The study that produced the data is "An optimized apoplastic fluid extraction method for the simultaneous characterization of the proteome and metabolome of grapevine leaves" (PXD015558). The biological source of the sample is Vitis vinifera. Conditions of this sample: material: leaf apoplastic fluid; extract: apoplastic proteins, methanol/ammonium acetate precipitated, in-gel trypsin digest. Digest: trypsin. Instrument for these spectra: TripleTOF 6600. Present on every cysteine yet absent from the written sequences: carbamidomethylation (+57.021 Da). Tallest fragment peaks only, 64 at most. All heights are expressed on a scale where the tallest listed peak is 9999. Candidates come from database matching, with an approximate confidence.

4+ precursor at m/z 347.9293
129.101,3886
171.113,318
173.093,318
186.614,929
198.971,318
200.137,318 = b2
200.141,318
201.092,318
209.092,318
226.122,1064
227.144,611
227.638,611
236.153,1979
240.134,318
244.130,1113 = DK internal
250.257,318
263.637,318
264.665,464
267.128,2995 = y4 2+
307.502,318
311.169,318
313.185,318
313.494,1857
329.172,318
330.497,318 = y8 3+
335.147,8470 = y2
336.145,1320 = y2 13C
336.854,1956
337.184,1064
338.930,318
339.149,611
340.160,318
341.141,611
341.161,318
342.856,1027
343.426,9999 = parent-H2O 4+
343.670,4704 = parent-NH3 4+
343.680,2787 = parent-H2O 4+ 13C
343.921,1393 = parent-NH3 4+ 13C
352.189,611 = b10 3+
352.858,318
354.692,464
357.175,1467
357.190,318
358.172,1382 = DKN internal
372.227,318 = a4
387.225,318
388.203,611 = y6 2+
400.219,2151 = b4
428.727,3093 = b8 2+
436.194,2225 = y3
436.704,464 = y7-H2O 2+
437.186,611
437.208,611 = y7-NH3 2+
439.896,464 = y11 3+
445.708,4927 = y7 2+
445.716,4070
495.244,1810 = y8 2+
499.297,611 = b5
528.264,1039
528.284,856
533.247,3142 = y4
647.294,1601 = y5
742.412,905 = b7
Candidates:
* AKAEVDKNPTCR (99%)
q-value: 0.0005 | Order not shown by the fragments: A3-E4, C11-R12